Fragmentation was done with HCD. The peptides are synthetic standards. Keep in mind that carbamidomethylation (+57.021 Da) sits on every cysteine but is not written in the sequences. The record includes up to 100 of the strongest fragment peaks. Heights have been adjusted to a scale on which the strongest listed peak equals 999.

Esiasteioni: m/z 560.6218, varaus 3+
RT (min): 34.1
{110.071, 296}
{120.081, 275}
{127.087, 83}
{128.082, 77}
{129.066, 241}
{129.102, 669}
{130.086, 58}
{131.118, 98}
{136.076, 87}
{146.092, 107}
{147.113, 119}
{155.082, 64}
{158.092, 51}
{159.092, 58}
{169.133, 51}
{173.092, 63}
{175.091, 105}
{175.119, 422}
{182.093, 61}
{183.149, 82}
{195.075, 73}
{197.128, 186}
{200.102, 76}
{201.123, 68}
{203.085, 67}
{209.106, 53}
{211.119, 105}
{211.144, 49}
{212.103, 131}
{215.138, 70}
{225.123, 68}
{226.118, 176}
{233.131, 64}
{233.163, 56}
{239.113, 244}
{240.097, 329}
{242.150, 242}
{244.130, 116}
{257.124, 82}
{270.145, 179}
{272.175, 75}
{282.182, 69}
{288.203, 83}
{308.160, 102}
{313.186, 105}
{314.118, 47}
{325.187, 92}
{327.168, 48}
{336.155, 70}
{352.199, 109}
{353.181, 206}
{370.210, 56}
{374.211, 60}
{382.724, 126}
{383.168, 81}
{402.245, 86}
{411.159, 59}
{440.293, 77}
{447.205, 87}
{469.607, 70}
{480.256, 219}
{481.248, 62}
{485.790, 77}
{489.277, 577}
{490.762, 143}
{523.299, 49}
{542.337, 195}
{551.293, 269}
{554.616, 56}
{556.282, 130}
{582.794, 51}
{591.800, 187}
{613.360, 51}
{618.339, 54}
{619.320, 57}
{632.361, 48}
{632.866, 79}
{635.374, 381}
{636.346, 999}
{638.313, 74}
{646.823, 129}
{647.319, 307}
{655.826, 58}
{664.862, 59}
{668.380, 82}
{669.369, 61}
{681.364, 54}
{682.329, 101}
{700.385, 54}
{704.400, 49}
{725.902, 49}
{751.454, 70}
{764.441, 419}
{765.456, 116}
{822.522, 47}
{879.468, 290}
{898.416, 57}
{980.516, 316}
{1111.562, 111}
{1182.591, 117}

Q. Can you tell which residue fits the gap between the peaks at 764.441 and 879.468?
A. The two peaks differ by 115.027; this matches aspartate (D), residue mass 115.027.

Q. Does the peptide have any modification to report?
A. No reportable modification.

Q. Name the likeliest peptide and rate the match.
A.
1. QQLQAMTDKFSNLR 99%

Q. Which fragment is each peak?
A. 175.119 [y1]; 288.203 [y2]; 402.245 [y3]; 489.277 [y4]; 636.346 [y5]; 764.441 [y6]; 382.724 [y6++]; 879.468 [y7]; 980.516 [y8]; 490.762 [y8++]; 1111.562 [y9]; 556.282 [y9++]; 1182.591 [y10]; 591.800 [y10++]; 655.826 [y11++]; 257.124 [b2]; 370.210 [b3]; 158.092 [y1-NH3]; 618.339 [y5-H2O]; 619.320 [y5-NH3]; 374.211 [y6-NH3++]; 582.794 [y10-H2O++]; 646.823 [y11-H2O++]; 647.319 [y11-NH3++]; 239.113 [b2-H2O]; 240.097 [b2-NH3]; 352.199 [b3-H2O]; 353.181 [b3-NH3]; 480.256 [b4-H2O]; 551.293 [b5-H2O]; 682.329 [b6-H2O]; 898.416 [b8-H2O]; 554.616 [prec-H2O+++]; 175.091 [internal AM-CO]; 200.102 [internal QA]; 203.085 [internal AM]; 242.150 [internal QL]; 244.130 [internal DK]; 313.186 [internal LQA]; 120.081 [imm F]

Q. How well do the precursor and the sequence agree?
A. The calculated m/z is 560.6226, so the error is -1.5 ppm.